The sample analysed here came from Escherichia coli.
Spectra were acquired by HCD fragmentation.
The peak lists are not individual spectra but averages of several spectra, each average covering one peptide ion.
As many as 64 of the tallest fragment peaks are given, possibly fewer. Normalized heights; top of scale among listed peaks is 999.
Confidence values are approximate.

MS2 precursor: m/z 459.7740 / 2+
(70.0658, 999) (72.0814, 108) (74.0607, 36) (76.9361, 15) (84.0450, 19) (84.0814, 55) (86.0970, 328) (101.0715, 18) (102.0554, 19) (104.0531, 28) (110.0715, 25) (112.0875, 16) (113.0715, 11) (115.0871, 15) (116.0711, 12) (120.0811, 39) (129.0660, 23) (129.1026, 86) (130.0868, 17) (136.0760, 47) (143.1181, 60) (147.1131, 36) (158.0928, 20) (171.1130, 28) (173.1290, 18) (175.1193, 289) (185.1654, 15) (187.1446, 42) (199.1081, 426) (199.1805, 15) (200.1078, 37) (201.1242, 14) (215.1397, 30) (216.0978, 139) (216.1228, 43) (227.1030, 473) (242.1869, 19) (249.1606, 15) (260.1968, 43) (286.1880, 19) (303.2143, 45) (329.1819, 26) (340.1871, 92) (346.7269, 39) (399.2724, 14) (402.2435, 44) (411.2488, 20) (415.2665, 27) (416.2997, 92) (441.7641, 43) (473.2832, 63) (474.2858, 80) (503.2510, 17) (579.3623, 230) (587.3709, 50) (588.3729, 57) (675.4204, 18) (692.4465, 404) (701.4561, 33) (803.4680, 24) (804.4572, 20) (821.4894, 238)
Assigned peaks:
* 175.1193 = y1
* 303.2143 = y2
* 416.2997 = y3
* 579.3623 = y4
* 692.4465 = y5
* 346.7269 = y5²⁺
* 821.4894 = y6
* 411.2488 = y6²⁺
* 227.1030 = b2
* 340.1871 = b3
* 503.2510 = b4
* 158.0928 = y1-NH3
* 286.1880 = y2-NH3
* 399.2724 = y3-NH3
* 675.4204 = y5-NH3
* 804.4572 = y6-NH3
* 402.2435 = y6-H2O²⁺
* 199.1081 = a2
* 242.1869 = LK internal
* 70.0658 = P immonium
* 84.0450 = E-H2O immonium
* 84.0814 = K-NH3 immonium
* 86.0970 = L/I immonium
* 102.0554 = E immonium
* 112.0875 = R-NH3 immonium
* 136.0760 = Y immonium
* 200.1078 = a2 iso1
Matches:
- PELYLKR | near certain
Chemical formula: C43H71N11O11
Theoretical neutral mass: 917.5335 Da
Matched intensity: 75%
Stretches of unproven order: none